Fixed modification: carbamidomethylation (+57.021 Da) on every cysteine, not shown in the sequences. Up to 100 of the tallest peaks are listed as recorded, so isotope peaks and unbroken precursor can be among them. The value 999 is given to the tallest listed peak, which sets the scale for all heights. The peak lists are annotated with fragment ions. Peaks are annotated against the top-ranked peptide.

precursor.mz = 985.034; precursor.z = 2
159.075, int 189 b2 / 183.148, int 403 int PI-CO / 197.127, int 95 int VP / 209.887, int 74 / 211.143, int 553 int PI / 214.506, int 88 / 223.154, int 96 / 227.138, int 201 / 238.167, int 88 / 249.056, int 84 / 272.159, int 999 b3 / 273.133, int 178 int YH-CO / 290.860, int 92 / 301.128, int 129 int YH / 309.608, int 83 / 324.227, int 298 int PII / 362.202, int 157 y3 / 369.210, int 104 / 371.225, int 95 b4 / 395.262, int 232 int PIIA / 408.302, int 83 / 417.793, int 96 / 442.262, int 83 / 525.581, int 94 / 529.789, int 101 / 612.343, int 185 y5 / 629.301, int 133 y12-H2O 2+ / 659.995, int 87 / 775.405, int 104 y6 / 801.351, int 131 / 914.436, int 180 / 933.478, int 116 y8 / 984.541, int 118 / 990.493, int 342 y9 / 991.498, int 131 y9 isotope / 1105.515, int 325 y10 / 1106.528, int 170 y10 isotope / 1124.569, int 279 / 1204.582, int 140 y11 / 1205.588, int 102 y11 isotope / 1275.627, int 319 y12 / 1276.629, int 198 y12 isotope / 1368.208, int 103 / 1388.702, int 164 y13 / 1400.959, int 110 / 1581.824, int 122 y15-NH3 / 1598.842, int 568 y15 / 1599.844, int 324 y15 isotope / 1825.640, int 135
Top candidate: SAIVPIIAVDGGTYHITNK
Match confidence: almost certain
Formula: C89H145N23O27
Matched intensity: 73%
Cleavages seen: 12 of 18
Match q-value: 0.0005
Order not fixed by the main ion series: S1-A2, P5-I6, G12-T13, H15-I16, T17-K19

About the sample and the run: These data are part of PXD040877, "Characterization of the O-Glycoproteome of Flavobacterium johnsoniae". Origin (species): Flavobacterium johnsoniae UW101. Conditions of this sample: strain: UW101; material: soluble fraction; extract: SDS-PAGE gel bands, trypsin digest. The protein sample was treated with trypsin for digestion. The peptides were measured on Orbitrap Fusion Lumos.